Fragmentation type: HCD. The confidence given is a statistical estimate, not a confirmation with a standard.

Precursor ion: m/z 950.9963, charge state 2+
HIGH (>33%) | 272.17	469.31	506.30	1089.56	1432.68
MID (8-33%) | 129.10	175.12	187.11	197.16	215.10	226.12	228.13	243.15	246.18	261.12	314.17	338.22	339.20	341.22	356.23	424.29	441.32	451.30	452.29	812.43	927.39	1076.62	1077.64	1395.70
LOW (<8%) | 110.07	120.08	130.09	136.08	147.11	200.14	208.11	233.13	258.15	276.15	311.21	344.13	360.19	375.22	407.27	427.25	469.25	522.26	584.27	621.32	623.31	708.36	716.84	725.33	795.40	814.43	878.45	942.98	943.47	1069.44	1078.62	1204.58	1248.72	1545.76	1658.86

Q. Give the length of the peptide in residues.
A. Its length is 17 residues.

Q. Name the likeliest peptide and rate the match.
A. KNLIPMDPNGLSDPYVK
Match probability: 0.99

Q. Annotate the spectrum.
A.
129.10  y(1)-H2O+
130.09  y(1)-NH3+
136.08  imm Y
147.11  y(1)+
200.14  int. NL-CO
226.12  b(2)-NH3+
228.13  int. NL
233.13  int. PY-CO
243.15  b(2)+
246.18  y(2)+
258.15  int. GLS
261.12  int. PY
338.22  b(3)-H2O+
339.20  b(3)-NH3+
341.22  int. NLI
344.13  int. PMD
356.23  b(3)+
360.19  int. PYV
441.32  a(4)+
451.30  b(4)-H2O+
452.29  b(4)-NH3+
469.31  b(4)+
506.30  y(4)+
584.27  int. PNGLSD
621.32  y(5)+
708.36  y(6)+
716.84  y(13)++
812.43  b(7)+
878.45  y(8)+
1089.56  y(10)+
1204.58  y(11)+
1395.70  b(13)+
1432.68  y(13)+
1545.76  y(14)+
1658.86  y(15)+

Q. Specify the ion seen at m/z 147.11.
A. The peak at m/z 147.11 is assigned to y(1)+, which represents the last residue (K), charge 1+.